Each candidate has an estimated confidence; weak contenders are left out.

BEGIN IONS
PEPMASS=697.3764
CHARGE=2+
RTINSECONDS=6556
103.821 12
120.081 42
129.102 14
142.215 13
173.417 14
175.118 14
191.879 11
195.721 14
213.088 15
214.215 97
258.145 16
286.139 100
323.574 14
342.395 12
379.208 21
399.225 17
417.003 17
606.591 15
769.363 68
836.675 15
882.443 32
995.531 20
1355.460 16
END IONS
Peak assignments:
b3 286.139
y7 769.363
F immonium 120.081
y8 882.443
y3 379.208
y9 995.531
b4 399.225
a3 258.145
y1 175.118
Best candidate: DGLIILGGFEGFR
Match probability: 99%
Monoisotopic mass: 1392.7402 Da | Bond coverage: 6 of 12 | Protein match: ATP-dependent 6-phosphofructokinase subunit alpha (PFK1, P16861) | Neutral mass: 1392.738 Da | Residues whose order the peaks leave open: D1-L3, G7-E10, G11-F12

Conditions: Sample organism: Saccharomyces cerevisiae. The sample: medium: YPD. The peptides result from digestion with trypsin. MS used: Q Exactive HF.